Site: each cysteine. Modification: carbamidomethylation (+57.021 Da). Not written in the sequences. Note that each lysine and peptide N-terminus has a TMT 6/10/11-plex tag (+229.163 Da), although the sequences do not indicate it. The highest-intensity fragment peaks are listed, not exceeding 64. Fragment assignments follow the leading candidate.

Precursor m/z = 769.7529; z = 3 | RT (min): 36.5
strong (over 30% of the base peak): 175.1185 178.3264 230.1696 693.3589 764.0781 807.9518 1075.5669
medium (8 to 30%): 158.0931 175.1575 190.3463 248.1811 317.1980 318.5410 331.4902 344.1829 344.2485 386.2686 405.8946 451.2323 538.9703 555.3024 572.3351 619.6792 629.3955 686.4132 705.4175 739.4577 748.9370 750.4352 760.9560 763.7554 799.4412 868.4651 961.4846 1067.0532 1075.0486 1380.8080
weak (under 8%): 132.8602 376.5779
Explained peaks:
y1	175.1185
y3	451.2323
y5	693.3589
y12^2	868.4651
y14^2	961.4846
b1	386.2686
b3	572.3351
b7^2	629.3955
b8^2	686.4132
b9^2	750.4352
b10^2	807.9518
b14^2	1067.0532
y1-17	158.0931
b3-17	555.3024
b10-17^2	799.4412
prec-18^3	763.7554
prec-17^3	764.0781
cleaved tag	230.1696
Assignment: RADSLQKNQDLEFER
Certainty: 99%
Close rivals: none in contention
Monoisotopic mass: 2306.2385 Da | Precursor error: -0.7 ppm | Bonds covered: 8 of 14 | Taxon: Homo sapiens | Stretches of unproven order: A2-D3, S4-K7, L11-E12, F13-E14

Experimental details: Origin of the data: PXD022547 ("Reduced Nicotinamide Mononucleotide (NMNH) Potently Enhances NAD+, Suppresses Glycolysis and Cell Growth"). The sample was prepared from Homo sapiens. Sample details: material: cultured cells. Enzyme: trypsin. Which instrument and fragmentation? Orbitrap Fusion Lumos and HCD.